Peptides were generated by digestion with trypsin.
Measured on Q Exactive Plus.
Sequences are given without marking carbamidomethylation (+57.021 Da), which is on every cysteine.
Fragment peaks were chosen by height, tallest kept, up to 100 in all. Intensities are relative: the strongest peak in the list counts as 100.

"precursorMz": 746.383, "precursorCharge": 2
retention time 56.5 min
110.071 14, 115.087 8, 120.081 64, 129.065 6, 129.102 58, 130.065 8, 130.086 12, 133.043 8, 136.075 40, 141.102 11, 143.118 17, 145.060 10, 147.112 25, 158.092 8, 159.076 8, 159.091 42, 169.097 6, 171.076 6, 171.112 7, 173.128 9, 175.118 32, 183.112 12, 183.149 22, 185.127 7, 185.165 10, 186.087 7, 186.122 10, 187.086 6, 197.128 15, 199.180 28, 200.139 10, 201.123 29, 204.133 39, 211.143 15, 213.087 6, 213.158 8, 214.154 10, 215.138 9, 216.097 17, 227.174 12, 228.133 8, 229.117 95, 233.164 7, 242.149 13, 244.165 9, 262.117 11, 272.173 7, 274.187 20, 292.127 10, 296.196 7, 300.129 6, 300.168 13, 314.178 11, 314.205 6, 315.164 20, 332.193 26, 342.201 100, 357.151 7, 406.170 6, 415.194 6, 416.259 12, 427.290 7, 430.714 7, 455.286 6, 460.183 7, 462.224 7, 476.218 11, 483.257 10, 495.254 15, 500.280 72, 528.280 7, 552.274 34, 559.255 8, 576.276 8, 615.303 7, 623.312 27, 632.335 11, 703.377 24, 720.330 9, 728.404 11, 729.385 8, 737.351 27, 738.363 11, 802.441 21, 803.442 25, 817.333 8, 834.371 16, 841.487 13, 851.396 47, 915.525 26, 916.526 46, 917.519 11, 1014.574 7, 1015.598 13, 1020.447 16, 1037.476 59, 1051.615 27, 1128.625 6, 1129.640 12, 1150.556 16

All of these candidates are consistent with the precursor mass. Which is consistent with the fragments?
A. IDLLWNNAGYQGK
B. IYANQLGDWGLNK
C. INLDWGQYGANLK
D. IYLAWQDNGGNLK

IDLLWNNAGYQGK (A). The counts of b and y ions that match are 13 for A, 2 for B, 3 for C and 1 for D.

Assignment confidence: 99%
Peak annotations: y1 = 147.11, y2 = 204.13, y3 = 332.19, y4 = 495.25, y5 = 552.27, y6 = 623.31, y7 = 737.35, y8 = 851.40, y9 = 1037.48, y10 = 1150.56, b2 = 229.12, b3 = 342.20, b4 = 455.29, y1-H2O = 129.10, y1-NH3 = 130.09, y2-H2O = 186.12, y3-H2O = 314.18, y3-NH3 = 315.16, y7-NH3 = 720.33, y8-NH3 = 834.37, y9-NH3 = 1020.45, a2 = 201.12, a3 = 314.21, a4 = 427.29, int(AG) = 129.07, int(NA-CO) = 158.09, int(NA) = 186.09, int(LL-CO) = 199.18, int(LL) = 227.17, int(LW-CO) = 272.17, int(YQ) = 292.13, int(NNA) = 300.13, int(LW) = 300.17, int(NNAG) = 357.15, int(NAGY) = 406.17, int(DLLW) = 528.28, Imm-Y = 136.08, Imm-W = 159.09
Probably mixed in: SGAFNVLVATDVAAR/2 at m/z 745.90, with b2 = 145.06, y1 = 175.12, b3 = 216.10, y4 = 416.26, b6 = 576.28, y6 = 632.34, y8 = 802.44, y9 = 915.53